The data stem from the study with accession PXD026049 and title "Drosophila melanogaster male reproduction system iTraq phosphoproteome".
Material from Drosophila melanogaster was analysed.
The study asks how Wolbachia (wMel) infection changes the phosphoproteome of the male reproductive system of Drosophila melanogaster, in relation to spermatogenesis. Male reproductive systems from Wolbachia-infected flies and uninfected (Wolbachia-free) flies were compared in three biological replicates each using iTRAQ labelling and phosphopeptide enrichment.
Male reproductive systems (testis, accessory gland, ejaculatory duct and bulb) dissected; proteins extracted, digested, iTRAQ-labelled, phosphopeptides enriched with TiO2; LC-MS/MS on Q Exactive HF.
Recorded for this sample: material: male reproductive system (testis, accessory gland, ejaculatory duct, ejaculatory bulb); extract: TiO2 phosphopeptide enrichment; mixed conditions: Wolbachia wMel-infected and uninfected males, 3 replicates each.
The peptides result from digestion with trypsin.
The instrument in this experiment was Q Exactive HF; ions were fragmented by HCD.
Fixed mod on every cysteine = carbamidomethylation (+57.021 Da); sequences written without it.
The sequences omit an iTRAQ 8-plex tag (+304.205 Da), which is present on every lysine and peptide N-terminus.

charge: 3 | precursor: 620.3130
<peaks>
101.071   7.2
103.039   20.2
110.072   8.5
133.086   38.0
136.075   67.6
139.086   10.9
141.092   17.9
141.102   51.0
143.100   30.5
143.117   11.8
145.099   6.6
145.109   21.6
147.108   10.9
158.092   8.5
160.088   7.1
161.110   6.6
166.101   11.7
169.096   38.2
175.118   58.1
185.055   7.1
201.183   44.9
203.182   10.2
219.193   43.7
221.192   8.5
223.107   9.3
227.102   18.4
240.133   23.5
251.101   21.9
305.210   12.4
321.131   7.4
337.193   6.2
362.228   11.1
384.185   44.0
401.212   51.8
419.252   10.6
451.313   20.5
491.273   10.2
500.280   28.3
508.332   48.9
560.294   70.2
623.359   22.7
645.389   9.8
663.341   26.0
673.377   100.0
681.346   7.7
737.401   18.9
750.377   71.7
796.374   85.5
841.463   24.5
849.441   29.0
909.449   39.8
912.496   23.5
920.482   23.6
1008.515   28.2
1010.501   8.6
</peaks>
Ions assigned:
  175.118 y1 +R
  401.212 y3 +PE
  500.280 y4 +V
  663.341 y5 +Y
  750.377 y6 +S
  849.441 y7 +V
  920.482 y8 +A
  362.228 b1 +G
  491.273 b2 +E
  158.092 y1-NH3
  384.185 y3-NH3
  560.294 b3-H3PO4
  673.377 b4-H3PO4
  841.463 b6-H3PO4
  912.496 b7-H3PO4
  141.102 int. PA-CO
  169.096 int. PA
  223.107 int. SY-CO
  227.102 int. PE
  240.133 int. PAA
  251.101 int. SY
  136.075 imm(Y)
  305.210 intact tag
Candidates, best first: {"GES(+79.97)LPAAVSYVPER": 0.99}
Modifications: phosphorylation on S3; Chemical formula: C72[13C]7H128N20[15N]O28P; Error: -0.5 ppm; Backbone bonds with an ion: 9 of 13; Precursor neutral mass: 1857.917 Da; Stretches of unproven order: S3-A6, P12-E13